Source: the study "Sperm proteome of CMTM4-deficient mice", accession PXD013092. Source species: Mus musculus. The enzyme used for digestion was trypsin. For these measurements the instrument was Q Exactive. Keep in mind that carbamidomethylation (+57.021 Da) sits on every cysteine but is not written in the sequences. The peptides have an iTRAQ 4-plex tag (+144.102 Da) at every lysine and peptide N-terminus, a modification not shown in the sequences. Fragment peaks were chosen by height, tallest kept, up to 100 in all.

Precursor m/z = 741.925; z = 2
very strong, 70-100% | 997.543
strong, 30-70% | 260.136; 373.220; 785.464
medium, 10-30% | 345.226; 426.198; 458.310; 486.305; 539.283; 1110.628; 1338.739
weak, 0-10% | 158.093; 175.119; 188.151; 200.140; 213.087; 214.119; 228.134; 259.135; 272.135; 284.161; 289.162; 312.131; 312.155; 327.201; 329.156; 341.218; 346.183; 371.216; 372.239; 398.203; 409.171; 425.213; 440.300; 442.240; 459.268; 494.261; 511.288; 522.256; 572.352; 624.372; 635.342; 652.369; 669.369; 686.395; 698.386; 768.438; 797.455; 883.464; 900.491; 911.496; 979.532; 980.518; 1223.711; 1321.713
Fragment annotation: y1 175.12 | y2 289.16 | y3 346.18 | y4 459.27 | y5 572.35 | y6 686.40 | y7 785.46 | y8 900.49 | y9 997.54 | y10 1110.63 | y11 1223.71 | b1 260.14 | b2 373.22 | b3 486.31 | b5 698.39 | b6 797.46 | b7 911.50 | y1-NH3 158.09 | y2-NH3 272.14 | y3-NH3 329.16 | y4-NH3 442.24 | y6-NH3 669.37 | y7-NH3 768.44 | y8-NH3 883.46 | y9-H2O 979.53 | y9-NH3 980.52 | a2 345.23 | a3 458.31 | internal NI-CO 200.14 | internal PD 213.09 | internal VN 214.12 | internal NI 228.13 | internal PDV 312.16 | internal VNI 327.20 | internal NII 341.22 | internal PDVN 426.20 | internal PDVNI 539.28 | internal PDVNII 652.37
Best hit: DLLPDVNIIGNR
Estimated confidence: 99%
Mods: only the fixed ones; Monoisotopic mass: 1481.8324 Da; Matched intensity: 90%; Backbone bonds with an ion: 11 of 11; From protein: Disintegrin and metalloproteinase domain-containing protein 7 (Adam7, O35227); Measured neutral mass: 1481.835 Da